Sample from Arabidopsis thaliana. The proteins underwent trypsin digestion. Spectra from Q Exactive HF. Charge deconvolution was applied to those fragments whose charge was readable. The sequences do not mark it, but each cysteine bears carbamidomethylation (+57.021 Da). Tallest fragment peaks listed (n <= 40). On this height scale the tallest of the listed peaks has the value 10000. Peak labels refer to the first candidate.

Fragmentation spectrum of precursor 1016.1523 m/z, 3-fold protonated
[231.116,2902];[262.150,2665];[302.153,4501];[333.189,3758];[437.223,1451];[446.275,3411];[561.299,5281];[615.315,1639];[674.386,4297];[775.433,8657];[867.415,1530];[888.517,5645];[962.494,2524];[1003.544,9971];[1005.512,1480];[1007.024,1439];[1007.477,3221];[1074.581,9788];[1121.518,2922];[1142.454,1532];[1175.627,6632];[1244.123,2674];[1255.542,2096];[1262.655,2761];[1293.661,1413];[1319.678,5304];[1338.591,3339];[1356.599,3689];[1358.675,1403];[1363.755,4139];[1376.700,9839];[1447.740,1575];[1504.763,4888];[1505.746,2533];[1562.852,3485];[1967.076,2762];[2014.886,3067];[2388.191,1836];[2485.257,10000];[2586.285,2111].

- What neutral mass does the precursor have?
  (m/z − 1.00728) × 3 = 3045.435 Da.

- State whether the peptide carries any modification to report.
  Nope.

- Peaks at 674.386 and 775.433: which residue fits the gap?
  The residue mass of threonine (T) is 101.048, which matches the gap of 101.047.

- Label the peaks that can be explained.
  262.150 y2+ +SR, 333.189 y3+ +A, 446.275 y4+ +I, 561.299 y5+ +D, 674.386 y6+ +L, 775.433 y7+ +T, 888.517 y8+ +L, 1003.544 y9+ +D, 1074.581 y10+ +A, 1175.627 y11+ +T, 1262.655 y12+ +S, 1319.678 y13+ +G, 1376.700 y14+ +G, 1447.740 y15+ +A, 1504.763 y16+ +G, 231.116 b2+ +MV, 302.153 b3+ +A, 867.415 b8+, 1255.542 b11+ +CDI, 1356.599 b12+ +T, 1338.591 b12-H2O+

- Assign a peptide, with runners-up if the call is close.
  * MVAYGPTFCDITWGAGGSTADLTLDIASR, secure, 99%